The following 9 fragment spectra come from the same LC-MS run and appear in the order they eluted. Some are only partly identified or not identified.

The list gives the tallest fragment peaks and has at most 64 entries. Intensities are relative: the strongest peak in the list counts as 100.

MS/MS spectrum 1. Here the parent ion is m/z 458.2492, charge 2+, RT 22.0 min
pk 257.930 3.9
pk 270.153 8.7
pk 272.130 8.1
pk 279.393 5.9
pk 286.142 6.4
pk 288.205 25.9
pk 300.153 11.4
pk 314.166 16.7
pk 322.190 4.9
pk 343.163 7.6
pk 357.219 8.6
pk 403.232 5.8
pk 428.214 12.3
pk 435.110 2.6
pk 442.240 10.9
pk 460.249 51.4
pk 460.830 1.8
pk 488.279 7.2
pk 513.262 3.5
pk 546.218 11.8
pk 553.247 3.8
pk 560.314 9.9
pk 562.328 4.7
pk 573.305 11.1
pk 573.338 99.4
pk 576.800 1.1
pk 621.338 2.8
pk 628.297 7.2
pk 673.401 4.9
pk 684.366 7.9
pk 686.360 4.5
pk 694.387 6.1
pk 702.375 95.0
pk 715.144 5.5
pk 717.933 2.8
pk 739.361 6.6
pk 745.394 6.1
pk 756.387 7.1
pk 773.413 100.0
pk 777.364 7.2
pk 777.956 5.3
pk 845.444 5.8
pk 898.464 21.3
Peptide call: AAAELGDLR
Confidence: almost certain
Elemental formula: C38H66N12O14; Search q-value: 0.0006
Annotated peaks:
286.142  internal LGD
288.205  y2
343.163  b4
403.232  y3
442.240  y4-H2O
460.249  y4
513.262  b6
573.338  y5
628.297  b7
684.366  y6-H2O
702.375  y6
756.387  y7-NH3
773.413  y7

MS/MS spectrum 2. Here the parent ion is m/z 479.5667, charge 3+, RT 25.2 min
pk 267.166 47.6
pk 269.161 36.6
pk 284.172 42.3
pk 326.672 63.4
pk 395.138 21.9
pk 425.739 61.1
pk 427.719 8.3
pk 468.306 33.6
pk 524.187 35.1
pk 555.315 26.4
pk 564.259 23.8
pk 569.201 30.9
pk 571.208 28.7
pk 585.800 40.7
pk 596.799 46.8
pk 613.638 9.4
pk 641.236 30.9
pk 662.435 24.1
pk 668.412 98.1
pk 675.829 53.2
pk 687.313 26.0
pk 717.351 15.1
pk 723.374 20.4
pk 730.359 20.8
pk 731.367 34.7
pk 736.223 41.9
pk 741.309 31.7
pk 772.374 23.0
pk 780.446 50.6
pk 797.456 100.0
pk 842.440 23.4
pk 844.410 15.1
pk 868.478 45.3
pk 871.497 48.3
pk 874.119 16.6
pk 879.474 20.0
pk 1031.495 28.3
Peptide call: SASC[+57.0215]YAELSAIHK
Confidence: highly likely
Elemental formula: C61H97N17O21S; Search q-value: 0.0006
Annotated peaks:
269.161  y5-H2O 2+
284.172  y2
395.138  internal C[+57.0215]YA
425.739  y8-H2O 2+
555.315  y5
569.201  b5
668.412  y6
797.456  y7
868.478  y8

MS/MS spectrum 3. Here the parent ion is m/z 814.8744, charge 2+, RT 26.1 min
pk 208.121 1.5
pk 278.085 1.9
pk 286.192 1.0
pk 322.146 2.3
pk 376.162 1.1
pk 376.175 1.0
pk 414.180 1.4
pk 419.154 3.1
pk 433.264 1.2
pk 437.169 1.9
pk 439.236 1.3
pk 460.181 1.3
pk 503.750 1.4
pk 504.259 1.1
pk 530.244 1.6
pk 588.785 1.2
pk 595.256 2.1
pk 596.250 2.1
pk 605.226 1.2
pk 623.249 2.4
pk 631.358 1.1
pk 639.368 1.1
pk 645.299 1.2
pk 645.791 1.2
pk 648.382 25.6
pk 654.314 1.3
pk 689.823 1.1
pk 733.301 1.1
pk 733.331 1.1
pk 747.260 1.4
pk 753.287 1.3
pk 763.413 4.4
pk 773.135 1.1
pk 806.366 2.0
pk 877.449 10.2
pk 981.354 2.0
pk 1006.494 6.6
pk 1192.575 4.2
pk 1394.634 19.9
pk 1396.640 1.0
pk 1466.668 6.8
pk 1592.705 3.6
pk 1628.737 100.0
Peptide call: YASDWENDPTFKR
Confidence: almost certain
Elemental formula: C73H101N19O24; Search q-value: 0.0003
Annotated peaks:
286.192  y2-NH3
322.146  b3
419.154  b4-H2O
433.264  y3-NH3
437.169  b4
439.236  y7 2+
460.181  internal ASDW
503.750  y8 2+
605.226  b5-H2O
623.249  b5
631.358  y5-NH3
645.299  y10-H2O 2+
645.791  y10-NH3 2+
648.382  y5
654.314  y10 2+
733.331  y12 2+
763.413  y6
806.366  prec-NH3 2+
877.449  y7
981.354  b8
1006.494  y8
1192.575  y9
1394.634  y11
1628.737  prec

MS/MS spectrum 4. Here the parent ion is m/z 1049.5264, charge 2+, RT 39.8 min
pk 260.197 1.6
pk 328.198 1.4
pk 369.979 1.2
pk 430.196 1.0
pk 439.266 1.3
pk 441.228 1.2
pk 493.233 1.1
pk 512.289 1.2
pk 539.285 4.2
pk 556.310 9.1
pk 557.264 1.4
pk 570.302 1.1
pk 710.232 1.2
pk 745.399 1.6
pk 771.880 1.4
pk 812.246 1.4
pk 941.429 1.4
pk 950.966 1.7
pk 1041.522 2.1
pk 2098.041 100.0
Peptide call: KAQLDPEELEEATGQGVGAR
Confidence: about even
Annotated peaks:
328.198  b3
539.285  b5-NH3
556.310  b5
570.302  y6-NH3
745.399  y8
771.880  y15 2+
941.429  y18-NH3 2+
2098.041  prec

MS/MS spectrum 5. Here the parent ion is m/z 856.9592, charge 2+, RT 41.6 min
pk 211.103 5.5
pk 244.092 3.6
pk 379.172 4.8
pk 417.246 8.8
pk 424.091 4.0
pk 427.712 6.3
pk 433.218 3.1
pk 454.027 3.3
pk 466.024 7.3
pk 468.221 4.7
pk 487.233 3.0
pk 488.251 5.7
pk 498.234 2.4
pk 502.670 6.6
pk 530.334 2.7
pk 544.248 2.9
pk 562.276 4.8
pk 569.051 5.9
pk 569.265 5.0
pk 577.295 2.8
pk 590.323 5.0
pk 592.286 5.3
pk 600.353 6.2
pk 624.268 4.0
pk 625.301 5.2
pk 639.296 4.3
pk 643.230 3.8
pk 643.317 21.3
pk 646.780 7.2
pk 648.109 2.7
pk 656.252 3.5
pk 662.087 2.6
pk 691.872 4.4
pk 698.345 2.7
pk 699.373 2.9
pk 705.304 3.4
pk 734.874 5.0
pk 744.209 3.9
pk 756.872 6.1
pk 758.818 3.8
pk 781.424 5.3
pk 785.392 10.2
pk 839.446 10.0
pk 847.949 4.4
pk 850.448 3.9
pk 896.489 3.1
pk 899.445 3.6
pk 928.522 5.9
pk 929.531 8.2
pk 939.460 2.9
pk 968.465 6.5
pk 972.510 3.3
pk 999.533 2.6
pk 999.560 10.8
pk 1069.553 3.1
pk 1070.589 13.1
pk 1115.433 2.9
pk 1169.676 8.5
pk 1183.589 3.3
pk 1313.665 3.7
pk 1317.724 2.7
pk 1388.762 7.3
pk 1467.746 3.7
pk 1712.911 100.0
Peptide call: HSTAFVAANANVLGNVK
Confidence: almost certain
Elemental formula: C75H121N23O23; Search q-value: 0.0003
Annotated peaks:
379.172  b4-H2O
417.246  y4
530.334  y5
544.248  b5
592.286  b12 2+
625.301  b6-H2O
643.317  b6
785.392  b8
847.949  prec-H2O 2+
899.445  b9
928.522  y9
999.560  y10
1070.589  y11
1169.676  y12
1183.589  b12
1467.746  b15
1712.911  prec

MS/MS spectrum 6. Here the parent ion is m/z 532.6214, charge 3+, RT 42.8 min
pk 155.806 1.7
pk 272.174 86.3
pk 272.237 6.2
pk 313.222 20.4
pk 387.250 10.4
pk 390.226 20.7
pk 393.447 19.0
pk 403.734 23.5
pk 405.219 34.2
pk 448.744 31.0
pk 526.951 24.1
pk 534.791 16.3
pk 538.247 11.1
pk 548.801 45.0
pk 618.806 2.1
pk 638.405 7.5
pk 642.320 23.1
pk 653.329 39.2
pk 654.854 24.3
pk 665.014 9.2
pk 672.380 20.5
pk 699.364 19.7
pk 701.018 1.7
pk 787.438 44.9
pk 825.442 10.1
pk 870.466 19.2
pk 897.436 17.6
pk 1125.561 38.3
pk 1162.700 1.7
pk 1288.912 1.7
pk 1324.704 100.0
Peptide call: AKIDMIHSSILDPR
Confidence: highly likely
Elemental formula: C69H118N20O21S; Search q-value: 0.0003
Annotated peaks:
272.174  y2
313.222  b3
405.219  b7 2+
448.744  b8 2+
526.951  prec-NH3 3+
548.801  b10 2+
642.320  y11 2+
672.380  b6
787.438  y7
1324.704  b12

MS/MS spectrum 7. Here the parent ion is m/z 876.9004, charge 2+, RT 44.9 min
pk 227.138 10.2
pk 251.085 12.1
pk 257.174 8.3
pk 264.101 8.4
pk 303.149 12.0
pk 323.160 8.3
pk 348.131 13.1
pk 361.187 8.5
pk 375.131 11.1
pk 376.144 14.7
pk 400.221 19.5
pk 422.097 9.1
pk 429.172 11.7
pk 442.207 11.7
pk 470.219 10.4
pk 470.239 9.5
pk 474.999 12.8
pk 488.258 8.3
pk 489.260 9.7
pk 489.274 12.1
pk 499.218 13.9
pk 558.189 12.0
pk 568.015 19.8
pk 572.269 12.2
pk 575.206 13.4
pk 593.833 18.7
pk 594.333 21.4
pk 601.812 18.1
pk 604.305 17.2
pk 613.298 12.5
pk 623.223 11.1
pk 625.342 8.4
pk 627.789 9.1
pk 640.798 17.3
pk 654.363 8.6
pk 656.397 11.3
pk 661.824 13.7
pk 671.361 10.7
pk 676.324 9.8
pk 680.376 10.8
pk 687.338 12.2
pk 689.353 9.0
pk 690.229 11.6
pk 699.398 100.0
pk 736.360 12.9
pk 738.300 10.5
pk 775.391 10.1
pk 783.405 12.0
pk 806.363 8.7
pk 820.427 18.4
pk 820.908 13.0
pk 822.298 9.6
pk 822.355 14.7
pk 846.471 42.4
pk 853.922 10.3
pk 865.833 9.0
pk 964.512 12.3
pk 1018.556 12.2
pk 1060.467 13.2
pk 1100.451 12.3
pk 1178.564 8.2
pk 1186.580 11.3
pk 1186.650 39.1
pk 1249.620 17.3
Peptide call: DMQEAC[+57.0215]VVDNYALPK
Confidence: highly likely
Elemental formula: C74H117N19O26S2; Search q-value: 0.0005
Annotated peaks:
227.138  y2-NH3
375.131  b3
558.189  b5-NH3
575.206  b5
820.427  y7
1018.556  y9
1178.564  y10
1249.620  y11

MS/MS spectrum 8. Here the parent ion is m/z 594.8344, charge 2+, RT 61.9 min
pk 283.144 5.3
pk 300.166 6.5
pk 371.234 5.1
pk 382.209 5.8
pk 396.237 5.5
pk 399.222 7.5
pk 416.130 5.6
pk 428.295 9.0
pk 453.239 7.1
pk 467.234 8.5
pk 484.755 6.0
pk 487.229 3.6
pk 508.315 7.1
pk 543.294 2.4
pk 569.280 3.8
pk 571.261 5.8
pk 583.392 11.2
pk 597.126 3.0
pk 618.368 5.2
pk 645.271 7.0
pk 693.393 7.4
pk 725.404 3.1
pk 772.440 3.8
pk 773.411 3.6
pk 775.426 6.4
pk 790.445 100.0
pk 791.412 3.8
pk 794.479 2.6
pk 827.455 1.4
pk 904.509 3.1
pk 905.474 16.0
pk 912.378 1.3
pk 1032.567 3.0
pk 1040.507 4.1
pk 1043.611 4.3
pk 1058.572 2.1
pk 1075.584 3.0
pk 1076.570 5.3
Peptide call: LGIDPGQLFTK
Confidence: almost certain
Elemental formula: C55H89N13O16; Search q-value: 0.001
Annotated peaks:
399.222  b4
453.239  y8 2+
508.315  y4
543.294  internal PGQLF
618.368  y5-H2O
693.393  y6
772.440  y7-H2O
773.411  y7-NH3
790.445  y7
905.474  y8
1075.584  y10

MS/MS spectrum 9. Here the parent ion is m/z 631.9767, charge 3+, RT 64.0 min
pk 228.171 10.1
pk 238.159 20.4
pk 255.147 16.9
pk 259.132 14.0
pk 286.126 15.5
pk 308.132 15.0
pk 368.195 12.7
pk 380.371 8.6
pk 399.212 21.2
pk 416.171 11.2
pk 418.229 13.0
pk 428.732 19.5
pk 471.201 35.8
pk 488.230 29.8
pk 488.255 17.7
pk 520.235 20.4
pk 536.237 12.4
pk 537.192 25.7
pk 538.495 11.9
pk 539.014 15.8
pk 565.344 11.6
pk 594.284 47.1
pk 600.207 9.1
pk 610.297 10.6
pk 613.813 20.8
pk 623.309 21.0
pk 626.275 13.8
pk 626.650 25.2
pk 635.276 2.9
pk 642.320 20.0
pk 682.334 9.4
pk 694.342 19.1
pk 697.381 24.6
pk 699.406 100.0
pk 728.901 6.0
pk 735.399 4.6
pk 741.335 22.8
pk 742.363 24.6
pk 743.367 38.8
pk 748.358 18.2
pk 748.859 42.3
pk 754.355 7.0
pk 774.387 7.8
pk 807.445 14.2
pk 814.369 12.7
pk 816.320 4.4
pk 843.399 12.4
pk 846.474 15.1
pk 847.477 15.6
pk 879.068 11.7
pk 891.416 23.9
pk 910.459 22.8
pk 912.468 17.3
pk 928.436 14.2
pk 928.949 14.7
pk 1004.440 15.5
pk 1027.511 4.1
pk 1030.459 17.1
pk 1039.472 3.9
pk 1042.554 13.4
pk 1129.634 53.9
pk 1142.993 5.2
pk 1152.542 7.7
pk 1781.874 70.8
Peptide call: LPGMPWGQDGLFEGHPR
Confidence: highly likely
Elemental formula: C86H124N24O23S; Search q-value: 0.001
Annotated peaks:
255.147  y2-NH3
399.212  b4
682.334  b6
742.363  y6
748.358  y13 2+
912.468  y8
1027.511  y9
1039.472  b10
1152.542  b11

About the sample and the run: The sample was prepared from Chlamydomonas reinhardtii. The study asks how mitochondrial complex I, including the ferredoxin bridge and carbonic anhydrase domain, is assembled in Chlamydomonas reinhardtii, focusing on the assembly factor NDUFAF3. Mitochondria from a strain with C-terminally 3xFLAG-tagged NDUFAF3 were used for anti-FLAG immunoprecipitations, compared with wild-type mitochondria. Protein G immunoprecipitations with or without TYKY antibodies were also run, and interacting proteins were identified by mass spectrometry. Experimental condition: material: purified mitochondria; extract: immunoprecipitation eluate. The digest was prepared with trypsin. Analysis was carried out on Q Exactive.